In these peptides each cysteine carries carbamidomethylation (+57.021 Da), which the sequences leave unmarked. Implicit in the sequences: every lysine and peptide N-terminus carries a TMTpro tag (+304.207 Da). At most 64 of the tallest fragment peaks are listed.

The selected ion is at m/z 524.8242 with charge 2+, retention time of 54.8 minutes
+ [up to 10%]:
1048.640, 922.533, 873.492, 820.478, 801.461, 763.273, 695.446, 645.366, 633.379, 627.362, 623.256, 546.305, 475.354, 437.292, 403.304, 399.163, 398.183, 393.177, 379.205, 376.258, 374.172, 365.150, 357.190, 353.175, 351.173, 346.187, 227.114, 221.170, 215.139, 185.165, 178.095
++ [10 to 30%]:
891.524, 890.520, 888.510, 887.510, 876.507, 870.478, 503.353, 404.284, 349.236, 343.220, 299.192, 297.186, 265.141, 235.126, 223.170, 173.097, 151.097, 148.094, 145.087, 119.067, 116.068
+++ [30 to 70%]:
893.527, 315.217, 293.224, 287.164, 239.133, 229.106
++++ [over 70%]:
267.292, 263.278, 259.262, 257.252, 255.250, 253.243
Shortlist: {"VVISNGR": "90%"}
Molecular formula: C39[13C]7H82N12[15N]2O13 | Monoisotopic mass: 1047.6361 Da | Precursor mass error: -2.2 ppm | Matched intensity: 6% | Measured neutral mass: 1047.634 Da | Order taken from the database: I3-S4, N5-R7
Fragment annotation: 265.141 is y5-NH3(2+), 346.187 is y3, 404.284 is b1, 475.354 is a2, 503.353 is b2, 546.305 is y5, 627.362 is y6-H2O, 645.366 is y6, 1048.640 is precursor

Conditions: Organism: Cricetulus griseus. Conditions of this sample: run type: fraction series; strain: CHO-K1 GS; material: cells; extract: tryptic peptides, high pH reversed-phase fraction; fraction: fraction 3. Enzymatic digestion was performed using trypsin. The spectra were recorded on timsTOF Pro.